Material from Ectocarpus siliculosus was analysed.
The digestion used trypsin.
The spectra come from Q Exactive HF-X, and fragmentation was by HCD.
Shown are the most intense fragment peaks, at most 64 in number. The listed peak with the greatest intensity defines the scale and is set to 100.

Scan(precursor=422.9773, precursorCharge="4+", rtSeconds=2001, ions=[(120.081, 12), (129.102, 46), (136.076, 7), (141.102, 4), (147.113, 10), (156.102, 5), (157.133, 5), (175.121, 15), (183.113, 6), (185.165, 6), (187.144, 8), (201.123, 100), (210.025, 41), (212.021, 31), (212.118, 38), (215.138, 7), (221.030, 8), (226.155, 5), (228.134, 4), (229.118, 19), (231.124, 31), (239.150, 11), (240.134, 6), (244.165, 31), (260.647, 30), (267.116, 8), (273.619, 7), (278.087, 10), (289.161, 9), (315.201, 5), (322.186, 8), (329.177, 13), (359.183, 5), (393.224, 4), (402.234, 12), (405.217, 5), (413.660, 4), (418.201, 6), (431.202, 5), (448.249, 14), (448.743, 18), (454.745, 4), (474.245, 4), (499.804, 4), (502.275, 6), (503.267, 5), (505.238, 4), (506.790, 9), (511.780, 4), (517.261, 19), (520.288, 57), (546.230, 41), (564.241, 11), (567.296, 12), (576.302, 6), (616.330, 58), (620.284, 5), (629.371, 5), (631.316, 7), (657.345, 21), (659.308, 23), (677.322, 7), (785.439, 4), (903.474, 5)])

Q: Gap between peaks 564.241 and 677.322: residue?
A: Delta = 113.081; match: leucine or isoleucine (L/I) (residue mass 113.084).

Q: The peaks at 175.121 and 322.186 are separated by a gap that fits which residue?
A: That is a gap of 147.065, so it matches phenylalanine (F) (residue mass 147.068).

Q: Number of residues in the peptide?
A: Its length is 13 residues.

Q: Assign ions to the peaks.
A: y1 +R (175.121) | y2 +F (322.186) | y3^2+ +T (212.118) | y4 +P (520.288) | y4^2+ (260.647) | y5 +H (657.345) | y5^2+ (329.177) | y6 +K (785.439) | y6^2+ (393.224) | y8^2+ +VQ (506.790) | b4 (564.241) | b5 +L (677.322) | y4-H2O (502.275) | y7-H2O^2+ (448.249) | y7-NH3^2+ (448.743) | b3-H2O (431.202) | b4-H2O (546.230) | b4-H2O^2+ (273.619) | b5-H2O (659.308) | b9-H2O^2+ (576.302) | F immonium (120.081) | Y immonium (136.076)

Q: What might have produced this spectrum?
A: EYRDLVQKHPTFR
Est. probability: 0.99

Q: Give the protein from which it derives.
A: Uroporphyrinogen decarboxylase (UROD2, D8LH56), residues 111 to 123.

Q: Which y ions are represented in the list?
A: y1, y2, y3, y4, y5, y6 and y8.